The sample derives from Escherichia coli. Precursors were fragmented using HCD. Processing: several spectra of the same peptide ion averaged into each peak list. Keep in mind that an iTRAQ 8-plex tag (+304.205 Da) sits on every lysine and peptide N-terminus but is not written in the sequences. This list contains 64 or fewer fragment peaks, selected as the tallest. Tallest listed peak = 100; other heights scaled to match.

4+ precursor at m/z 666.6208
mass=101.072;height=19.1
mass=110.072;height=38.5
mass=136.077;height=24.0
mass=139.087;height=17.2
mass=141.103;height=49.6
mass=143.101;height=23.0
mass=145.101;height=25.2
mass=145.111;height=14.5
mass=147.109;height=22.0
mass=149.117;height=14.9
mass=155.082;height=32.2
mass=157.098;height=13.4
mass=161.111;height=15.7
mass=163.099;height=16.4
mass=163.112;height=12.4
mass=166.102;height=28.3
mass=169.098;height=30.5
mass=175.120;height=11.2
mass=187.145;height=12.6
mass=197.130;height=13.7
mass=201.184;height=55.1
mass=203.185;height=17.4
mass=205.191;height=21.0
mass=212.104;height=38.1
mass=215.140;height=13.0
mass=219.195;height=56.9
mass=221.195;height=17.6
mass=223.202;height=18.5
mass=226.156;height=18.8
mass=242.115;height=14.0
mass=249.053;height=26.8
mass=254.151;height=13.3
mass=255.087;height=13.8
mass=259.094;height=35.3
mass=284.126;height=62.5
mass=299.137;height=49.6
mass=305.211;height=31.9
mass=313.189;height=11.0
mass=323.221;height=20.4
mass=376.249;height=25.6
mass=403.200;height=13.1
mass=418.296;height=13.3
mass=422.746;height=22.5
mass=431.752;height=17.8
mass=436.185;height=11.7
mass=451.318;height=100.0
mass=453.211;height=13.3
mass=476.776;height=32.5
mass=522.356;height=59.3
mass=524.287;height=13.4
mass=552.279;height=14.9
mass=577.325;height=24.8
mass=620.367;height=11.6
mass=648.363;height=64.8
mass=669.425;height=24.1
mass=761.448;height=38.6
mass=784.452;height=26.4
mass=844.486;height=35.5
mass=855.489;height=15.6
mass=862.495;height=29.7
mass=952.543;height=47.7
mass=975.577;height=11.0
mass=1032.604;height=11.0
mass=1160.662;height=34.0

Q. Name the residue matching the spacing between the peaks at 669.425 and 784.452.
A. Gap of 115.027 observed, consistent with residue mass 115.027 for aspartate (D).

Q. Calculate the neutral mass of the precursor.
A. Multiplying (m/z − 1.00728) by 4 gives a neutral mass of 2662.454 Da.

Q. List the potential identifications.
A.
1. AGSGALTLGQPNSPGVPADFAK (confidence 0.99)

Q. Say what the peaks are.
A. {"y1+": 451.318, "y2+": 522.356, "y3+": 669.425, "y4+": 784.452, "y5+": 855.489, "y6+": 952.543, "y6++": 476.776, "b1+": 376.249, "b4+": 577.325, "b5+": 648.363, "b6+": 761.448, "b7+": 862.495, "b8+": 975.577, "b9+": 1032.604, "b10+": 1160.662, "b7-H2O+": 844.486, "a5+": 620.367, "SPG internal": 242.115, "PGV internal": 254.151, "PAD internal": 284.126, "PNS internal": 299.137, "PNSPG internal": 453.211, "PNSPGV internal": 552.279, "Imm-Q": 101.072, "tag ion": 305.211}

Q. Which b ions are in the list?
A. b1, b4, b5, b6, b7, b8, b9 and b10.

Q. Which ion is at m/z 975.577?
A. m/z 975.577: b8+, the first 8 residues (AGSGALTL), charge 1+.

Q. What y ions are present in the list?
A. y1, y2, y3, y4, y5 and y6.

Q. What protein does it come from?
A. Glutamate-1-semialdehyde 2,1-aminomutase (hemL, P23893), residues 153 to 174.